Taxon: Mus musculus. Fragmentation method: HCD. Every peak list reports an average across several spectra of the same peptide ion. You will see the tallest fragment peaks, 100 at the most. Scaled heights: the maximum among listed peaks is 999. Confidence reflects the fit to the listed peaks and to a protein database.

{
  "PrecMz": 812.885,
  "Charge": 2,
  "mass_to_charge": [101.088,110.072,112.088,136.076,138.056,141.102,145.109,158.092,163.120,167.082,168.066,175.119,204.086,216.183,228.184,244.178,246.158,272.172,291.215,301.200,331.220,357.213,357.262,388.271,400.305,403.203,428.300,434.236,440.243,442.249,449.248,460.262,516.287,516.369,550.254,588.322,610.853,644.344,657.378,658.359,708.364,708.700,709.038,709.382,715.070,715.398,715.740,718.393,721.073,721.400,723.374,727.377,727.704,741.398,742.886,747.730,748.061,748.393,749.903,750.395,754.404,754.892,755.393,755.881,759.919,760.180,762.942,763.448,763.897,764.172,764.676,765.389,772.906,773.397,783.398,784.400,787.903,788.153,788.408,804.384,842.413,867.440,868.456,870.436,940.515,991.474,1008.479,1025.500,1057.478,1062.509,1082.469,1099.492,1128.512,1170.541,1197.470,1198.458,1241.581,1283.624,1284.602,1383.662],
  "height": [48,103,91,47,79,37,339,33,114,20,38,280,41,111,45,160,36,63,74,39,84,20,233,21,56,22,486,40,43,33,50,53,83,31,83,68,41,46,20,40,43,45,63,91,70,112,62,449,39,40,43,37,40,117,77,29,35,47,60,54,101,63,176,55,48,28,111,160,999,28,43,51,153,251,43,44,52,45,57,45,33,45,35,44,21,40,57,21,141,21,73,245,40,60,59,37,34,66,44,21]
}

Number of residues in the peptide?
Residues: 12.

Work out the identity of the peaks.
- immonium R-NH3, 112.09
- cleaved tag, 145.11
- y1-NH3, 158.09
- y1, 175.12
- a1, 216.18
- b1, 244.18
- y2, 331.22
- b2, 357.26
- a3, 400.31
- b3, 428.30
- y3-H2O, 442.25
- y3, 460.26
- y9-H3PO4^2, 550.25
- b6-H3PO4, 754.40
- parent-H3PO4^2, 763.90
- y6, 773.40
- y7-H3PO4, 842.41
- y9-H3PO4, 1099.49
- y10-H3PO4, 1170.54
- y9, 1197.47
- y9 13C, 1198.46
- y11-H3PO4, 1283.62

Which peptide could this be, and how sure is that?
[iTRAQ4plex]-VLAPC[Carbamidomethyl]S[Phospho]PSEERR (85%); else [iTRAQ4plex]-VLAPC[Carbamidomethyl]SPS[Phospho]EERR (15%)
Localization is not certain.

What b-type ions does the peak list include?
b1, b2 and b3.

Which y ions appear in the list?
y1, y2, y3, y6 and y9.